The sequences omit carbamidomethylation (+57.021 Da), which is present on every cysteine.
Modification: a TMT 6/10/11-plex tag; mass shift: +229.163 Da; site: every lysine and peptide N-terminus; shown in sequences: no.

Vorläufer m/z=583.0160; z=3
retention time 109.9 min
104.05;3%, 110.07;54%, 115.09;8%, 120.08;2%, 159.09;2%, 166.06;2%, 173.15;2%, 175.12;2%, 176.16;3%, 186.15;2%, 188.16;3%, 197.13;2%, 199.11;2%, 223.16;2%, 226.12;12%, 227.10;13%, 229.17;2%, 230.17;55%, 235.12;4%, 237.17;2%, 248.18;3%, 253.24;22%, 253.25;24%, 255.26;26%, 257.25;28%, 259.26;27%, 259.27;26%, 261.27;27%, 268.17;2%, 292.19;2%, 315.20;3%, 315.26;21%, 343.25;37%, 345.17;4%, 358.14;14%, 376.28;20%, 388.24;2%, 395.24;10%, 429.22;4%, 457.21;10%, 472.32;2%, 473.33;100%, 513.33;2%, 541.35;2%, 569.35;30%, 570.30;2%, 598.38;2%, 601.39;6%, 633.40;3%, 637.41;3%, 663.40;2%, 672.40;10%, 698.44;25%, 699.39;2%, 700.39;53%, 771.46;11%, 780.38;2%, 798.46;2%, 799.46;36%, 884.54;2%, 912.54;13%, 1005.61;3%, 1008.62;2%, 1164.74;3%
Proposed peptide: IPEMVIHPQPK 99%
Modified residues: only the fixed ones; Molecular formula: C75[13C]8H137N17[15N]2O19S; Calculated monoisotopic mass: 1746.0268 Da; Mass error: -0.4 ppm; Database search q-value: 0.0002; Taxon: Mytilus galloprovincialis; Neutral mass: 1746.026 Da
Assignments: y2 at 473.33; tag ion at 230.17; immonium H at 110.07; b4 at 700.39; b1 at 343.25; b5 at 799.46; b3 at 569.35; y4 at 698.44; a1 at 315.26; y1 at 376.28; internal-PEM at 358.14; internal-PE at 227.10; b6 at 912.54; internal-PQ at 226.12; a5 at 771.46; internal-PEMV at 457.21; a4 at 672.40; y3 at 601.39; internal-HP at 235.12; immonium M at 104.05; a3 at 541.35; internal-PE-CO at 199.11; a6 at 884.54; internal-PEMVI at 570.30; y2^2 at 237.17

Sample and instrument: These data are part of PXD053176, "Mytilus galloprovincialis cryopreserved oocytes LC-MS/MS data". The sample was sourced from Mytilus galloprovincialis. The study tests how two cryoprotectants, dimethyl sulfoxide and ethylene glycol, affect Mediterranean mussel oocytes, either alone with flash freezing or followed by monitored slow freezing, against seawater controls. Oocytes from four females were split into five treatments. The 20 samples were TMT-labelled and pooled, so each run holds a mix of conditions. The peptides result from digestion with trypsin. Measured on LTQ Orbitrap Elite.